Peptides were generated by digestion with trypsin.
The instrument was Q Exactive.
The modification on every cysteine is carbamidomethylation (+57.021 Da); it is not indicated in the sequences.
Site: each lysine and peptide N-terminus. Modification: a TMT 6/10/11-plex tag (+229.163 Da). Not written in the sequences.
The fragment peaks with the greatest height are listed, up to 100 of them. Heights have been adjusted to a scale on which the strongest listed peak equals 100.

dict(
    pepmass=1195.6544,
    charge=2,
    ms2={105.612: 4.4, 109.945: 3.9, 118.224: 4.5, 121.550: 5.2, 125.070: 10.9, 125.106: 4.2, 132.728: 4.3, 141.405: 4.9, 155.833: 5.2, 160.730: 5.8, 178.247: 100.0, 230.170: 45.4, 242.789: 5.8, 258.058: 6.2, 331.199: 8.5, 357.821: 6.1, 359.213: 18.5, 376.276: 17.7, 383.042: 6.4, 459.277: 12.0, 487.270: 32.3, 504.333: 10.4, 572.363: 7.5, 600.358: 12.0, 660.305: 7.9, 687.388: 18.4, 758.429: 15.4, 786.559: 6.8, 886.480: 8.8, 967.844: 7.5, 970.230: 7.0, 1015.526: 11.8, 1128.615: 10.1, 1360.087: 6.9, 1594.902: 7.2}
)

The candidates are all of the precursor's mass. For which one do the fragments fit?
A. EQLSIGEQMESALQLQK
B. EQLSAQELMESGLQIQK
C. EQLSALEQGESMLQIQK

B, EQLSAQELMESGLQIQK. Series b and y, matched ions: 6 for A, 10 for B and 8 for C.

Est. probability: 99%
Ions assigned:
ion	m/z
cleaved tag	230.170
b1	359.213
y1	376.276
a2	459.277
b2	487.270
y2	504.333
a3	572.363
b3	600.358
b4	687.388
b5	758.429
b6	886.480
b7	1015.526
b8	1128.615